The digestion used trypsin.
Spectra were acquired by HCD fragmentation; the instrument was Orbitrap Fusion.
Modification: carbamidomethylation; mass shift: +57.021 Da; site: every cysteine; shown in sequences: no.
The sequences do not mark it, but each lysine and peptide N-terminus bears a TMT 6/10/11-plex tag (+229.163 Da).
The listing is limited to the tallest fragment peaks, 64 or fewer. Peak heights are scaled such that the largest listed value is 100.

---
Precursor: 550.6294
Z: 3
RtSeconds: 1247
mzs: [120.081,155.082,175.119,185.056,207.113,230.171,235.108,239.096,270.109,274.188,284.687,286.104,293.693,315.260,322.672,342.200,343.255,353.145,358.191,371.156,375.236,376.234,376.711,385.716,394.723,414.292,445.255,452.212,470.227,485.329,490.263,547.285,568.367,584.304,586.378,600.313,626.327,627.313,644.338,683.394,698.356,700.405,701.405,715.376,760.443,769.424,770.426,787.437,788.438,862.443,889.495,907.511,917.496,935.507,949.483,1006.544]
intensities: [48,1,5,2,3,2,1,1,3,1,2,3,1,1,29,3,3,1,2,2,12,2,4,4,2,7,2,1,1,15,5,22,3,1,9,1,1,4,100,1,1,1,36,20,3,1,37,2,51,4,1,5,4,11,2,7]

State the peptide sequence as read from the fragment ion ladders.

Precursor (3+) at m/z 550.6294: neutral mass 1648.866 Da.

y series, read from the C-terminus, starting from water plus a proton (19.018):
y1 175.119: +156.101 = R
y2 274.188: +99.069 = V
y3 375.236: +101.048 = T
y4 490.263: +115.027 = D
y5 547.285: +57.022 = G
y6 644.338: +97.053 = P
y7 715.376: +71.038 = A
y8 862.443: +147.067 = F
y9 949.483: +87.040 = S
Beyond the last y ion, up to the whole peptide (MH+): 700.39 = a gap that this step does not resolve

In the b series, reading runs from the N-terminus and begins at a proton (1.007):
b1 343.255: +342.248 = L/I with the terminal +229.16
b2 414.292: +71.037 = A
b3 485.329: +71.037 = A
b4 586.378: +101.049 = T
b5 701.405: +115.027 = D
b6 788.438: +87.033 = S
b7 935.507: +147.069 = F
b8 1006.544: +71.037 = A

The peptide in the match is LAATDSFAPGDTVR, at 1648.862 Da by calculation. Telling L from I takes more than these masses.

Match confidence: very strong
Labelled peaks:
120.081,immonium F
155.082,int(PG)
175.119,y1
207.113,int(SF-CO)
230.171,intact tag
235.108,int(SF)
270.109,int(PGD)
274.188,y2
315.260,a1
322.672,y6++
343.255,b1
358.191,y7++
371.156,int(PGDT)
375.236,y3
414.292,b2
470.227,int(PGDTV)
485.329,b3
490.263,y4
547.285,y5
568.367,b4-H2O
586.378,b4
626.327,y6-H2O
627.313,y6-NH3
644.338,y6
683.394,b5-H2O
701.405,b5
715.376,y7
760.443,a6
770.426,b6-H2O
788.438,b6
862.443,y8
907.511,a7
917.496,b7-H2O
935.507,b7
949.483,y9
1006.544,b8